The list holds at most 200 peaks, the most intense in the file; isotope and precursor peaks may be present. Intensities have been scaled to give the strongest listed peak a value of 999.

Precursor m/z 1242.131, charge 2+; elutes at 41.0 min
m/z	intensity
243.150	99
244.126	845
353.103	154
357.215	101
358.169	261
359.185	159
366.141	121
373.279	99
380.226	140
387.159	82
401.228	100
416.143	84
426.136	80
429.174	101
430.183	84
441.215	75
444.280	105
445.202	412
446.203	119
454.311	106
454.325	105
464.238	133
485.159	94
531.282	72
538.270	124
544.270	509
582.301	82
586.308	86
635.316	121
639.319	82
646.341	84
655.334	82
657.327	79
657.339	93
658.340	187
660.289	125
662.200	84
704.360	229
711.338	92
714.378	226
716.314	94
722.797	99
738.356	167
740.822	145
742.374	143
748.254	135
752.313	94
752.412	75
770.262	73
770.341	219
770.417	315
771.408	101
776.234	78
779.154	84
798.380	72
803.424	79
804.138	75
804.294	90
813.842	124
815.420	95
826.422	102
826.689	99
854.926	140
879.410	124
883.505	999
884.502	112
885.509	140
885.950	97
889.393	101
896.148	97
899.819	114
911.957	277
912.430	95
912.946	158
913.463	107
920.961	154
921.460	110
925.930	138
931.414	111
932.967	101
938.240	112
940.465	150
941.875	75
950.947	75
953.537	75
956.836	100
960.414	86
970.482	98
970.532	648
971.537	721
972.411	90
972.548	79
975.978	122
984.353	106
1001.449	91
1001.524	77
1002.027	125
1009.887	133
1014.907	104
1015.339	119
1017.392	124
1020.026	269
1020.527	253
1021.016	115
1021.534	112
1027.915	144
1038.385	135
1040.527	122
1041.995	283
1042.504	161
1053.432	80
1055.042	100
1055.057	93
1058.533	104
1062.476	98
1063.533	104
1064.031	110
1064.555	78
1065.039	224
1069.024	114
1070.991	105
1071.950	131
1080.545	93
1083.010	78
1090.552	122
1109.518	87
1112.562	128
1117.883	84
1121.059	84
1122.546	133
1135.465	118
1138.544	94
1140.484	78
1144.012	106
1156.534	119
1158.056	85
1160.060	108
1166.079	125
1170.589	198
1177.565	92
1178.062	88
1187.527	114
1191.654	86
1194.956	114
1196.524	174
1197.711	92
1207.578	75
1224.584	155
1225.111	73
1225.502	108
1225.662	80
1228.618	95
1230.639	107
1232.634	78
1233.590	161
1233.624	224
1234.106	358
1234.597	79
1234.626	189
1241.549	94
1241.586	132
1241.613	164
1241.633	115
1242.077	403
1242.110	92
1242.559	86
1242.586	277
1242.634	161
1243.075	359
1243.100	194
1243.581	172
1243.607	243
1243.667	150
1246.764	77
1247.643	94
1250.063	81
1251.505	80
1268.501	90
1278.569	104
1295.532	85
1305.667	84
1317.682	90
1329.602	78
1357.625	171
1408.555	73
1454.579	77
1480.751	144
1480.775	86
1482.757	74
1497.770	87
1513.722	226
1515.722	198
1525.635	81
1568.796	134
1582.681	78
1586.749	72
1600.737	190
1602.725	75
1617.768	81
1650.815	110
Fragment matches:
244.126: y2 +PQ
358.169: y3 +N
445.202: y4 +S
544.270: y5 +V
714.378: y7 +AV
815.420: y8 +T
1513.722: y14
1600.737: y15 +S
657.339: b6
770.417: b7 +L
883.505: b8 +L
970.532: b9 +S
1230.639: b11 +PY
1317.682: b12 +S
1480.751: b13 +Y
920.961: b17++
970.482: b18++ +V
1020.026: b19++ +V
1063.533: b20++ +S
639.319: b6-H2O
752.412: b7-H2O
1650.815: b15-H2O
911.957: b17-H2O++
1160.060: b22-H2O++
1233.624: precursor-NH3++
446.203: y4 13C
884.502: b8 13C
921.460: b17++ 13C
971.537: b9 13C
972.548: b9 13C2
1020.527: b19++ 13C
1064.031: b20++ 13C
Best hit: HYTIAALLSPYSYSTTAVVSNPQ - confident, 99%
Formula: C113H171N27O36
Share of listed intensity explained: 29%
From protein: Transthyretin (Ttr, P07309)
Protein positions: 124-146
Protein's organism: Mus musculus
Neutral mass: 2482.247 Da
Cleavage: one end was not made by the enzyme
Residues the ladder does not order: H1-A6, P10-Y11, S14-T15, P22-Q23

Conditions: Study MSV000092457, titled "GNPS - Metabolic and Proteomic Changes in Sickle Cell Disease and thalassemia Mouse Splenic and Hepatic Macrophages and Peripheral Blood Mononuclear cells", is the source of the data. Material from Mus musculus was analysed. Sample conditions: material: spleen macrophages; health: beta-thalassemia; genotype: Hbbth3/+ (heterozygous beta1/beta2 globin deletion). Enzyme: trypsin. The measurements were made on timsTOF Pro 2.